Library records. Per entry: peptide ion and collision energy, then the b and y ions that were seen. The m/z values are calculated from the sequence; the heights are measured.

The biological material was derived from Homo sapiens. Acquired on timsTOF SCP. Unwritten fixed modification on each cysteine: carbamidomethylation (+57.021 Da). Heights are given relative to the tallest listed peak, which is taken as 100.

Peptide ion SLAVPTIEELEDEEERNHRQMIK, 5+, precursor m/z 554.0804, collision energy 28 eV
272.160 (88) b3
371.229 (54) b4
463.753 (93) y7++
468.282 (68) b5
569.329 (51) b6
670.846 (55) y10++
682.413 (53) b7
735.368 (85) y11++
792.881 (100) y12++
811.456 (57) b8
812.456 (7) y6
857.402 (97) y13++
913.944 (55) y14++
978.466 (41) y15++
1042.987 (76) y16++
1099.529 (62) y17++

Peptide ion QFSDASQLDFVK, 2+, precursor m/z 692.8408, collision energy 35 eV
363.166 (72) b3
393.250 (64) y3
478.193 (74) b4
508.277 (100) y4
621.361 (33) y5
636.262 (40) b6
749.419 (49) y6
836.451 (72) y7
907.488 (41) y8
1022.515 (24) y9
1109.547 (32) y10

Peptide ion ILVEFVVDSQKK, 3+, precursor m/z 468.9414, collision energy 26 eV
326.244 (45) b3
402.235 (100) y7++
455.286 (61) b4
490.298 (67) y4
540.290 (60) y9++
589.824 (51) y10++
602.355 (33) b5
605.325 (51) y5
701.423 (33) b6
704.394 (56) y6
803.462 (30) y7
950.531 (57) y8

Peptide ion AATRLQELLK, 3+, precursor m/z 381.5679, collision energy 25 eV
260.197 (100) y2
373.281 (88) y3
500.811 (73) y8++
502.324 (30) y4
513.314 (82) b5
536.330 (58) y9++
630.382 (45) y5
641.373 (78) b6
743.466 (70) y6
770.416 (34) b7
883.500 (28) b8

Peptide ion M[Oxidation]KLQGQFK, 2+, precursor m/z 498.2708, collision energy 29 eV
276.138 (100) b2
294.181 (92) y2
607.320 (100) y5
720.404 (70) y6
848.499 (57) y7

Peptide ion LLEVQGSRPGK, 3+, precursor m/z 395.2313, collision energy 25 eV
301.174 (4) y6++
301.187 (50) y3
356.218 (26) b3
365.204 (38) y7++
457.288 (18) y4
479.259 (45) y9++
535.801 (46) y10++
544.320 (34) y5
583.345 (31) b5
601.342 (100) y6
729.400 (35) y7
828.469 (28) y8

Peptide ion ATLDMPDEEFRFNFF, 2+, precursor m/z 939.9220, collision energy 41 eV
313.155 (100) y2
401.203 (75) b4
532.244 (82) b5
574.266 (70) y4
629.296 (28) b6
877.436 (35) y6
1250.548 (54) y9
1347.600 (37) y10

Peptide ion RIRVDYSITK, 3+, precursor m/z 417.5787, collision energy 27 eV
320.698 (100) b5++
402.230 (34) b6++
445.746 (73) b7++
448.277 (34) y4
502.288 (37) b8++
552.812 (32) b9++
611.340 (20) y5
803.452 (28) b6
890.484 (6) b7

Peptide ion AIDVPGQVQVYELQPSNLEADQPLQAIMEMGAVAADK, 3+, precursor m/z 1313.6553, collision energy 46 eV
333.177 (52) y3
399.224 (73) b4
404.214 (100) y4
503.282 (63) y5
553.298 (55) b6
574.320 (34) y6
631.341 (46) y7
681.357 (56) b7
762.381 (70) y8
772.894 (66) y15++
780.425 (40) b8
836.923 (70) y16++
891.424 (40) y9
894.437 (61) y17++
908.484 (50) b9
1007.552 (23) b10
1022.465 (38) y10
1051.019 (34) y20++
1135.549 (33) y11
1170.615 (20) b11
1200.083 (54) y23++
1206.586 (20) y12
1264.112 (58) y24++
1299.658 (53) b12
1540.801 (28) b14
1544.781 (25) y15

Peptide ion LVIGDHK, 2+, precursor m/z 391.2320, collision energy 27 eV
284.172 (100) y2
399.199 (52) y3
456.220 (71) y4
569.304 (86) y5
668.373 (73) y6

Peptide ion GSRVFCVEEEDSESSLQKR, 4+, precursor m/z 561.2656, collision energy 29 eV
301.162 (15) b3
303.214 (35) y2
354.168 (83) b6++
359.714 (99) y6++
400.230 (66) b4
403.703 (83) b7++
424.235 (91) y7++
467.751 (70) y8++
468.224 (67) b8++
525.265 (100) y9++
544.357 (51) y4
547.299 (75) b5
589.786 (67) y10++
631.389 (73) y5
654.307 (56) y11++
707.329 (85) b6
718.421 (63) y6
718.829 (77) y12++
768.363 (56) y13++
806.398 (34) b7
847.463 (54) y7
934.495 (51) y8
935.440 (70) b8
1049.497 (28) y17++
1049.522 (17) y9
1064.483 (22) b9
1178.565 (41) y10